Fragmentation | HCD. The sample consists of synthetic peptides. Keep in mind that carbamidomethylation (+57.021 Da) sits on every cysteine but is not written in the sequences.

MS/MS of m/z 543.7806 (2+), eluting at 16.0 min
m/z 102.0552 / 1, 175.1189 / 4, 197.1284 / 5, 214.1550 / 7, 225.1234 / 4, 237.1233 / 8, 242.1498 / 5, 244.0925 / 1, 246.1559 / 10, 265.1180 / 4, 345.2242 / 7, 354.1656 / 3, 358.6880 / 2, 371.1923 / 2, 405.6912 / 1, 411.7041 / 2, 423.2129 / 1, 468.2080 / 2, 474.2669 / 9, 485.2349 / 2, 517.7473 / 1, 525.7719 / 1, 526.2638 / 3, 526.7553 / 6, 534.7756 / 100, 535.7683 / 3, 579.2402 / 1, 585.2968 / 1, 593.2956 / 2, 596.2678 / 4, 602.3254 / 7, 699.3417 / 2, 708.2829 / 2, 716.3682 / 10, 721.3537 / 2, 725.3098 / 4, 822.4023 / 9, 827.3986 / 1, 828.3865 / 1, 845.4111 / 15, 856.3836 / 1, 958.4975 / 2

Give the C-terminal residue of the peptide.
The residue is arginine (R).

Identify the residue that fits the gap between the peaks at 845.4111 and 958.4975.
Measured gap 113.0864 versus residue mass 113.0841: a match to leucine or isoleucine (L/I).

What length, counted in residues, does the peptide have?
Residues: 9.

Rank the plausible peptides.
QLENQEVAR
Certainty: 99%

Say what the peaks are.
175.1189: y1 +R, 246.1559: y2 +A, 345.2242: y3 +V, 474.2669: y4 +E, 602.3254: y5 +Q, 716.3682: y6 +N, 358.6880: y6^2, 845.4111: y7 +E, 423.2129: y7^2, 958.4975: y8 +L, 242.1498: b2 +QL, 371.1923: b3 +E, 485.2349: b4 +N, 585.2968: y5-17, 699.3417: y6-17, 827.3986: y7-18, 828.3865: y7-17, 225.1234: b2-17, 354.1656: b3-17, 468.2080: b4-17, 596.2678: b5-17, 725.3098: b6-17, 214.1550: a2, 534.7756: prec-18^2, 244.0925: internal EN, 102.0552: imm. E

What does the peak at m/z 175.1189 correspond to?
m/z 175.1189 represents y1, namely the last residue (R), charge 1+.

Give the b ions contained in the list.
b2, b3 and b4.

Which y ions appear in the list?
y1, y2, y3, y4, y5, y6, y7 and y8.

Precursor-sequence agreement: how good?
The m/z calculates to 543.7805, so the error is +0.1 ppm.